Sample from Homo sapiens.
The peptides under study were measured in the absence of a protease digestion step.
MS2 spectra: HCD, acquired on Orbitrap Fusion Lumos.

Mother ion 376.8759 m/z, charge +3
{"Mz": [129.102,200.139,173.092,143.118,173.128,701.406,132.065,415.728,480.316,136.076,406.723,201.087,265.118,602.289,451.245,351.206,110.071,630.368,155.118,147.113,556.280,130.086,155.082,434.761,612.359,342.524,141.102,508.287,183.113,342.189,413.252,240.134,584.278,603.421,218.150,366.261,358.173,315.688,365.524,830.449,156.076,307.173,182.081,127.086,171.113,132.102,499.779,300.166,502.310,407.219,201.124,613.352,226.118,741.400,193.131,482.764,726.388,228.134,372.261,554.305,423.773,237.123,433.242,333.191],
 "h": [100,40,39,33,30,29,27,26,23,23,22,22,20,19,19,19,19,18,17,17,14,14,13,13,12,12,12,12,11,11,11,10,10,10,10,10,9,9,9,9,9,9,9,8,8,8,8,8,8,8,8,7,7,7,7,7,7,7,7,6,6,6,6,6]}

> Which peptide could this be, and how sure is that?
NLAEAQRQKA - 0.99

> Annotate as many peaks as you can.
200.14 a2+, 201.12 y2-NH3+, 218.15 y2+, 228.13 b2+, 307.17 y5-NH3++, 315.69 y5++, 351.21 y6++, 406.72 y7-H2O++, 415.73 y7++, 451.25 y8++, 502.31 y4+, 630.37 y5+, 701.41 y6+, 830.45 y7+

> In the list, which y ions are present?
y2, y4, y5, y6, y7 and y8.

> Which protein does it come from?
Electrogenic aspartate/glutamate antiporter SLC25A13, mitochondrial (SLC25A13, Q9UJS0), residues 304 to 313.